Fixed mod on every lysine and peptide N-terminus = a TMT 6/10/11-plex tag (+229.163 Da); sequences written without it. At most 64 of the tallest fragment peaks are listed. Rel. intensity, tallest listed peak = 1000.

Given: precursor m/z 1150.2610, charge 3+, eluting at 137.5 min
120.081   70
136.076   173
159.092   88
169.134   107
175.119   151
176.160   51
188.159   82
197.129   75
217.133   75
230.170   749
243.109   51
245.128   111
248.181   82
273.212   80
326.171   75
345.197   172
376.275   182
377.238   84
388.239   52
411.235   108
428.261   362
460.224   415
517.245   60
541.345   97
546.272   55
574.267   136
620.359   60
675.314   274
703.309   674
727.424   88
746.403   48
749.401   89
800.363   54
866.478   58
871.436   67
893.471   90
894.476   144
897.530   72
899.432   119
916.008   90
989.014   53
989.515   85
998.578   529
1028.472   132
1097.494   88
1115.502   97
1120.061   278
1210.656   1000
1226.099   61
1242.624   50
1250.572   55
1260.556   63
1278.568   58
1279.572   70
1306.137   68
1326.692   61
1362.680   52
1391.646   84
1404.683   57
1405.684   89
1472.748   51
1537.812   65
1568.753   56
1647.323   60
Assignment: DDGGEPVESYLVEKFDPDTGIWLPVGR (secure, 99%)
Mods: only the fixed ones; Molecular formula: C151[13C]8H240N34[15N]2O49; Calculated monoisotopic mass: 3447.7604 Da; Share of listed intensity explained: 79%; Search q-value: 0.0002; Protein match: Bent, isoform F (bt, D1YSG0); Position in protein: 4510-4536; Order not shown by the fragments: V12-K14, F15-D16, P17-D18, G20-I21, P24-G26
Peak labels: 175.12 = y1; 428.26 = y4; 541.35 = y5; 727.42 = y6; 897.53 = y8; 998.58 = y9; 1210.66 = y11; 1472.75 = y13; 345.20 = b1; 460.22 = b2; 517.25 = b3; 574.27 = b4; 703.31 = b5; 800.36 = b6; 899.43 = b7; 1028.47 = b8; 1115.50 = b9; 1278.57 = b10; 1391.65 = b11; 989.01 = b14^2; 1120.06 = b16^2; 1226.10 = b18^2; 411.24 = y4-17; 1097.49 = b9-18; 1260.56 = b10-18; 546.27 = a4; 675.31 = a5; 871.44 = a7; 1250.57 = a10; 169.13 = int(PV-28); 197.13 = int(PV); 326.17 = int(EPV); 620.36 = int(KFD); 749.40 = int(EKFD); 120.08 = Imm-F; 136.08 = Imm-Y; 159.09 = Imm-W; 230.17 = whole tag; 989.52 = b14^2 13C; 1279.57 = b10 13C

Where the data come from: Sample source (organism): Drosophila melanogaster. Sample conditions: run type: fraction series; strain: w1118; material: thorax (skeletal muscle), male; mixed conditions: age 1 week and 8 weeks; fraction: 14. Enzymatic digestion was performed using trypsin. Fragment spectra were generated by HCD and measured on Orbitrap Fusion.